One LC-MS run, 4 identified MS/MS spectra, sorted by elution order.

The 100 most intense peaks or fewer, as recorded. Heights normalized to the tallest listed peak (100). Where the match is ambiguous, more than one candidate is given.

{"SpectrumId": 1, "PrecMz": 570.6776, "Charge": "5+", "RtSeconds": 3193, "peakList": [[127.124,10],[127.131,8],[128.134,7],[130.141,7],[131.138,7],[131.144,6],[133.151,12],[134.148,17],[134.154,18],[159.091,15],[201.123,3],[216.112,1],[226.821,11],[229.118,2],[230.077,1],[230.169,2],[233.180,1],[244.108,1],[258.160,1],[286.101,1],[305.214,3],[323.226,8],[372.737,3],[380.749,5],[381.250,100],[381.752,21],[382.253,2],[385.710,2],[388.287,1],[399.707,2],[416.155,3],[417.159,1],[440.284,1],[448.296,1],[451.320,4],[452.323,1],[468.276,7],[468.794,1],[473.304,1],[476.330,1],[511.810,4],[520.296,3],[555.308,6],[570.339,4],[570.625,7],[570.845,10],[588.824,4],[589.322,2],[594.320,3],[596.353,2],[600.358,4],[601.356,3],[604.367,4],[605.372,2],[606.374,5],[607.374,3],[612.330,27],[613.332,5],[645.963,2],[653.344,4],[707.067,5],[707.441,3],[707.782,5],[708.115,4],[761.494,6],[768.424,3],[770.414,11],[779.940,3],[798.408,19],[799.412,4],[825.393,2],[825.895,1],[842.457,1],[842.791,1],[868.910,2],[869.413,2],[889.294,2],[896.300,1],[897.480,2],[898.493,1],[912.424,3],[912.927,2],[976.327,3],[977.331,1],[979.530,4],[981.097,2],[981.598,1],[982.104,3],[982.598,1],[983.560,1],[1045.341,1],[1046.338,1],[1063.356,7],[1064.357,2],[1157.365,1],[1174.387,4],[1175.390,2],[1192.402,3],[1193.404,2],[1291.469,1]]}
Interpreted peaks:
m/z 761.494: y4
m/z 381.250: y4^2
m/z 520.296: y6^2 +YD
m/z 588.824: y7^2 +H
m/z 653.344: y8^2 +E
m/z 825.393: y11^2 +DND
m/z 868.910: y12^2 +S
m/z 912.424: y13^2 +S
m/z 468.276: b1 +[TMTpro]-Y
m/z 555.308: b2 +S
m/z 612.330: b3 +G
m/z 798.408: b4 +W
m/z 897.480: b5 +V
m/z 372.737: y4-NH3^2
m/z 594.320: b3-H2O
m/z 440.284: a1
m/z 770.414: a4
m/z 201.123: int. VE-CO
m/z 216.112: int. GW-CO
m/z 229.118: int. VE
m/z 230.077: int. DN
m/z 244.108: int. GW
m/z 416.155: int. HYD
m/z 159.091: W immonium
m/z 305.214: cleaved tag
m/z 127.124: reporter
m/z 127.131: reporter
m/z 128.134: reporter
m/z 130.141: reporter
m/z 131.138: reporter
m/z 131.144: reporter
m/z 133.151: reporter
m/z 134.148: reporter
m/z 134.154: reporter
m/z 381.752: y4^2+i
m/z 382.253: y4^2+2i
m/z 417.159: int. HYD+i
m/z 589.322: y7^2+i
m/z 613.332: b3+i
m/z 799.412: b4+i
m/z 825.895: y11^2+i
m/z 869.413: y12^2+i
m/z 912.927: y13^2+i
Suggested sequence: [TMTpro]-YSGWVESSDNDEHYDPGK[TMTpro]R (confidence 99%)

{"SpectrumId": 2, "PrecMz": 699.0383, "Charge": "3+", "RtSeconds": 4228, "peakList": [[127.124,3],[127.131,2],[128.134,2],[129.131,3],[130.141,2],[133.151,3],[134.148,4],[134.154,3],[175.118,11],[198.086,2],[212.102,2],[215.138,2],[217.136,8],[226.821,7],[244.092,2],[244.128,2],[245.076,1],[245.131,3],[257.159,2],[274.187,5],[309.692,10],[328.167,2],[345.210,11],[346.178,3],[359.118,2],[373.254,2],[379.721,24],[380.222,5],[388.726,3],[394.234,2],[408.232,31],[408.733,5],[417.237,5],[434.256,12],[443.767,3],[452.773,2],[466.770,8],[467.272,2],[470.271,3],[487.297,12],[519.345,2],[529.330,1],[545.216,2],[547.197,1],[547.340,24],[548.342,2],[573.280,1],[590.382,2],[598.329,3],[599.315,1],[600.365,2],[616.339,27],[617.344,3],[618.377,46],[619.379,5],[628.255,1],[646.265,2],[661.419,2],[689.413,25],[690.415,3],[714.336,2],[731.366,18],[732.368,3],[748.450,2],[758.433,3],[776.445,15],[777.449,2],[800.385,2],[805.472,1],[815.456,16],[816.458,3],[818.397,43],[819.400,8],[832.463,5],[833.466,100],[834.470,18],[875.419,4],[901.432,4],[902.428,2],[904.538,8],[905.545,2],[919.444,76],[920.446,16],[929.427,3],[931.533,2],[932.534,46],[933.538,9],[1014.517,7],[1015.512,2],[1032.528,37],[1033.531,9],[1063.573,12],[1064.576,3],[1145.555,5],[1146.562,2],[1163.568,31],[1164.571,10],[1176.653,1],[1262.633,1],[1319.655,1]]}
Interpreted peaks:
m/z 175.118: y1 +R
m/z 274.187: y2 +V
m/z 373.254: y3 +V
m/z 487.297: y4 +N
m/z 616.339: y5 +E
m/z 731.366: y6 +D
m/z 818.397: y7 +S
m/z 919.444: y8 +T
m/z 1032.528: y9 +L
m/z 1163.568: y10 +M
m/z 1262.633: y11 +V
m/z 1319.655: y12 +G
m/z 434.256: b1 +[TMTpro]-E
m/z 547.340: b2 +L
m/z 618.377: b3 +A
m/z 689.413: b4 +A
m/z 776.445: b5 +S
m/z 833.466: b6 +G
m/z 932.534: b7 +V
m/z 1063.573: b8 +M
m/z 1176.653: b9 +L
m/z 257.159: y2-NH3
m/z 470.271: y4-NH3
m/z 598.329: y5-H2O
m/z 599.315: y5-NH3
m/z 714.336: y6-NH3
m/z 800.385: y7-H2O
m/z 901.432: y8-H2O
m/z 1014.517: y9-H2O
m/z 1145.555: y10-H2O
m/z 573.280: y10-H2O^2
m/z 529.330: b2-H2O
m/z 600.365: b3-H2O
m/z 758.433: b5-H2O
m/z 815.456: b6-H2O
m/z 519.345: a2
m/z 590.382: a3
m/z 661.419: a4
m/z 748.450: a5
m/z 805.472: a6
m/z 904.538: a7
m/z 215.138: int. LT
m/z 217.136: int. ML-CO
m/z 244.092: int. EN
m/z 244.128: int. SGV
m/z 245.076: int. DE
m/z 245.131: int. ML
m/z 328.167: int. MLT-H2O
m/z 346.178: int. MLT
m/z 359.118: int. DEN
m/z 127.124: reporter
m/z 127.131: reporter
m/z 128.134: reporter
m/z 129.131: reporter
m/z 130.141: reporter
m/z 133.151: reporter
m/z 134.148: reporter
m/z 134.154: reporter
m/z 548.342: b2+i
m/z 617.344: y5+i
m/z 619.379: b3+i
m/z 690.415: b4+i
m/z 732.368: y6+i
m/z 777.449: b5+i
m/z 816.458: b6-H2O+i
m/z 819.400: y7+i
m/z 834.470: b6+i
m/z 902.428: y8-H2O+i
m/z 905.545: a7+i
m/z 920.446: y8+i
m/z 933.538: b7+i
m/z 1015.512: y9-H2O+i
m/z 1033.531: y9+i
m/z 1064.576: b8+i
m/z 1146.562: y10-H2O+i
m/z 1164.571: y10+i
Suggested sequence: [TMTpro]-ELAASGVMLTSDENVVR (confidence 99%)

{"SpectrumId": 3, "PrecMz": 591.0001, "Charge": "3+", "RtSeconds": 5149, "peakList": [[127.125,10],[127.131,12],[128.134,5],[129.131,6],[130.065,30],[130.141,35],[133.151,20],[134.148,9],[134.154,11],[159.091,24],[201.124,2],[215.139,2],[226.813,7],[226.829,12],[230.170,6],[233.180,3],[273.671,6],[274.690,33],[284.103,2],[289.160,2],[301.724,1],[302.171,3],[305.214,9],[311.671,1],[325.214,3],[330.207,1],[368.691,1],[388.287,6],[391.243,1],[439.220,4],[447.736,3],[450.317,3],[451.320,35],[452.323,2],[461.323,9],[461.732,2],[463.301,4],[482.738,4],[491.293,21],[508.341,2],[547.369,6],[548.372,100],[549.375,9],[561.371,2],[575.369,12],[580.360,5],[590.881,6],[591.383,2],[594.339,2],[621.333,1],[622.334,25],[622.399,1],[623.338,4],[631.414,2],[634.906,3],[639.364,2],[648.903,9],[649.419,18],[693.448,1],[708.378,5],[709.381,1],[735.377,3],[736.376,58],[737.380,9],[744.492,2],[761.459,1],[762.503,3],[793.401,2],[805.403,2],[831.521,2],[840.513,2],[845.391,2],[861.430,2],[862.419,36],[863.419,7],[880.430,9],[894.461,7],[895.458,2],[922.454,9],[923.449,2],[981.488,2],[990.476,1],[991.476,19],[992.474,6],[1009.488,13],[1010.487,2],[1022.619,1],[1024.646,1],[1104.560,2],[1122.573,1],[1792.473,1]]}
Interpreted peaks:
m/z 451.320: y1 +K[TMTpro]
m/z 548.372: y2 +P
m/z 274.690: y2^2
m/z 649.419: y3 +T
m/z 325.214: y3^2
m/z 762.503: y4 +L
m/z 491.293: b1 +[TMTpro]-W
m/z 622.334: b2 +M
m/z 736.376: b3 +N
m/z 922.454: b4 +W
m/z 1009.488: b5 +S
m/z 1122.573: b6 +L
m/z 631.414: y3-H2O
m/z 744.492: y4-H2O
m/z 831.521: y5-H2O
m/z 991.476: b5-H2O
m/z 1104.560: b6-H2O
m/z 463.301: a1
m/z 594.339: a2
m/z 708.378: a3
m/z 894.461: a4
m/z 981.488: a5
m/z 201.124: int. SL
m/z 215.139: int. LT
m/z 302.171: int. SLT
m/z 159.091: W immonium
m/z 305.214: cleaved tag
m/z 127.125: reporter
m/z 127.131: reporter
m/z 128.134: reporter
m/z 129.131: reporter
m/z 130.141: reporter
m/z 133.151: reporter
m/z 134.148: reporter
m/z 134.154: reporter
m/z 452.323: y1+i
m/z 549.375: y2+i
m/z 623.338: b2+i
m/z 709.381: a3+i
m/z 737.380: b3+i
m/z 895.458: a4+i
m/z 992.474: b5-H2O+i
m/z 1010.487: b5+i
Suggested sequence: [TMTpro]-WMNWSLTPK[TMTpro] (confidence 99%)

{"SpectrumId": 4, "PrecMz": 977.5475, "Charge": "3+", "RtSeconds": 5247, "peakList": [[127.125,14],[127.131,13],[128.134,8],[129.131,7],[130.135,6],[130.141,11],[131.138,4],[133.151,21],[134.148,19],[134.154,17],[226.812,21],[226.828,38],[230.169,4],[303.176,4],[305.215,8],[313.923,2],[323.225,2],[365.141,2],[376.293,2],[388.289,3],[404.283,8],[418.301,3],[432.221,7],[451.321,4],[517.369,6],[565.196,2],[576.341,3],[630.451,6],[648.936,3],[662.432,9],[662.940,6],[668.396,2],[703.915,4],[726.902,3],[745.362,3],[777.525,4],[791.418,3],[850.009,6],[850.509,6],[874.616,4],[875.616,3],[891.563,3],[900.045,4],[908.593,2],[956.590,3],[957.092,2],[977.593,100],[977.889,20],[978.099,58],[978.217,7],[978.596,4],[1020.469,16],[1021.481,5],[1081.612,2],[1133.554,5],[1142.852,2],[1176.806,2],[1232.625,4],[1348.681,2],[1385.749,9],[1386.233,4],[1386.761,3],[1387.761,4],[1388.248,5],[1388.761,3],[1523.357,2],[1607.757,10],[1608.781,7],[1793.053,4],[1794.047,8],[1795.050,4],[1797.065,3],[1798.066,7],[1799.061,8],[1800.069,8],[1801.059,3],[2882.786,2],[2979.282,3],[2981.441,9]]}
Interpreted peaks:
m/z 303.176: y3 +AGR
m/z 432.221: y4 +E
m/z 1020.469: y9
m/z 1133.554: y10 +L
m/z 1232.625: y11 +V
m/z 1607.757: y14 +PYD
m/z 404.283: b1 +[TMTpro]-V
m/z 517.369: b2 +I
m/z 630.451: b3 +L
m/z 777.525: b4 +F
m/z 891.563: b5 +N
m/z 662.432: b6^2 +K[TMTpro]
m/z 850.009: b9^2 +PYD
m/z 1798.066: b10 +V
m/z 376.293: a1
m/z 305.215: cleaved tag
m/z 127.125: reporter
m/z 127.131: reporter
m/z 128.134: reporter
m/z 129.131: reporter
m/z 130.135: reporter
m/z 130.141: reporter
m/z 131.138: reporter
m/z 133.151: reporter
m/z 134.148: reporter
m/z 134.154: reporter
m/z 662.940: b6^2+i
m/z 850.509: b9^2+i
m/z 1021.481: y9+i
m/z 1799.061: b10+i
m/z 1800.069: b10+2i
m/z 1801.059: b10+3i
Suggested sequence: [TMTpro]-VILFNK[TMTpro]PYDVLPQFTDEAGR (confidence 99%)

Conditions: The proteins had been digested by trypsin. Note that the instrument was Orbitrap Fusion Lumos.